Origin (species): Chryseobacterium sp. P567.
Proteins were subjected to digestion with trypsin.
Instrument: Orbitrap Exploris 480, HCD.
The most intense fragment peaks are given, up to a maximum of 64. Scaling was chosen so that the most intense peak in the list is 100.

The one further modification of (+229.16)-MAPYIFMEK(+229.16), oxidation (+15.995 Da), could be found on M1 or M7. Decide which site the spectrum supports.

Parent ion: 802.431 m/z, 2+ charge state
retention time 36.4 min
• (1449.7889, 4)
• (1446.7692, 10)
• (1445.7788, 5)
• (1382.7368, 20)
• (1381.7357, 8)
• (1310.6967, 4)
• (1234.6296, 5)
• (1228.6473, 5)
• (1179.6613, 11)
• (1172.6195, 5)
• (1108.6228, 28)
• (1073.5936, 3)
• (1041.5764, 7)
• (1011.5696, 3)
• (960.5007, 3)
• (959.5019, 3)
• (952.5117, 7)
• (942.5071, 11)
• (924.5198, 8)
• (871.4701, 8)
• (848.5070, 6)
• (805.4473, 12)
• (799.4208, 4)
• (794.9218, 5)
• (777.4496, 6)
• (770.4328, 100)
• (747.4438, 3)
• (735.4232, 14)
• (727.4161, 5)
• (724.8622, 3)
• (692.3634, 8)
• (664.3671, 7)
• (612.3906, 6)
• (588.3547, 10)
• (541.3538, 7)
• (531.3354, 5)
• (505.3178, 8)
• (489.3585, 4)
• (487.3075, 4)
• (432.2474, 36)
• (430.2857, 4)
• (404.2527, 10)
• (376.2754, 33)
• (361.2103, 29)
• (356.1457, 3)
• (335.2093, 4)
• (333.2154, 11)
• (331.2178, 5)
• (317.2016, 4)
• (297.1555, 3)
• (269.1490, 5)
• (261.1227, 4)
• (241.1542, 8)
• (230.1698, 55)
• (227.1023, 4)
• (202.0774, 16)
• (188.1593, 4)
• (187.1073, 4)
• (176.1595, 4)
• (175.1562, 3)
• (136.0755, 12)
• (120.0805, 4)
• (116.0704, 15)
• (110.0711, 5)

So it is M7: (+229.16)-MAPYIFM(+15.99)EK(+229.16). The observation of b1 at 361.2103, b2 at 432.2474 and b5 at 805.4473 is consistent with M7 and inconsistent with M1.

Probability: 99%
Matched peaks:
mz,ion
770.4328,p-CH4SO^2+
230.1698,tag ion
432.2474,b2
376.2754,y1
361.2103,b1
1108.6228,y7-CH4SO
735.4232,y4-CH4SO
136.0755,immonium Y
805.4473,b5
1179.6613,y8-CH4SO
333.2154,a1
588.3547,y3-CH4SO
404.2527,a2
692.3634,b4
924.5198,a6
505.3178,y2
664.3671,a4
952.5117,b6
777.4496,a5
848.5070,y5-CH4SO
1172.6195,y7
799.4208,y4
120.0805,immonium F
487.3075,y2-H2O
1011.5696,y6-CH4SO